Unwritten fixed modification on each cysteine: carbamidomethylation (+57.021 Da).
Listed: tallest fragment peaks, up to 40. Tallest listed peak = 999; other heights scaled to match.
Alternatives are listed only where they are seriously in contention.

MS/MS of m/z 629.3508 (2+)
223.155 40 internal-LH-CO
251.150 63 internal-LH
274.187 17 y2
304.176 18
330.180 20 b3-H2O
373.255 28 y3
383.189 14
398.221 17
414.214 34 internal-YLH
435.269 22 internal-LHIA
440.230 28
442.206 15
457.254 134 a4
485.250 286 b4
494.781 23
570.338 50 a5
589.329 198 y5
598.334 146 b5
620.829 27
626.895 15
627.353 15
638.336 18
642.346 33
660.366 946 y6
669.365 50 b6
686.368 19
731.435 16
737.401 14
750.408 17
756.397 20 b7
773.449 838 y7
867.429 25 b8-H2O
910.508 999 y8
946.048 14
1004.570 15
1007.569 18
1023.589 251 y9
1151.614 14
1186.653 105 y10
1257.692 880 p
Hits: {"AYLHIASEVVR": "firm"}
PTMs: none
Error: -0.5 ppm
Backbone bonds with an ion: 9 of 10
From protein: Iron-sulfur cluster transfer protein NUBPL (Nubpl, Q9CWD8)
Position in protein: 302-312
Protein's organism: Mus musculus
Precursor neutral mass: 1256.687 Da
Order taken from the database: V10-R11

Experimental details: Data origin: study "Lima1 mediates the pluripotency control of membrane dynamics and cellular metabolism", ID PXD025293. The sample was obtained from Mus musculus. Experimental condition: treatment: proximity-dependent biotinylation of Lima1 interactors; extract: anti-biotin antibody enrichment of biotinylated peptides. Protease used: trypsin. The data come from timsTOF Pro. The peak lists were processed by MaxQuant, which moves fragments of known charge to their 1+ m/z.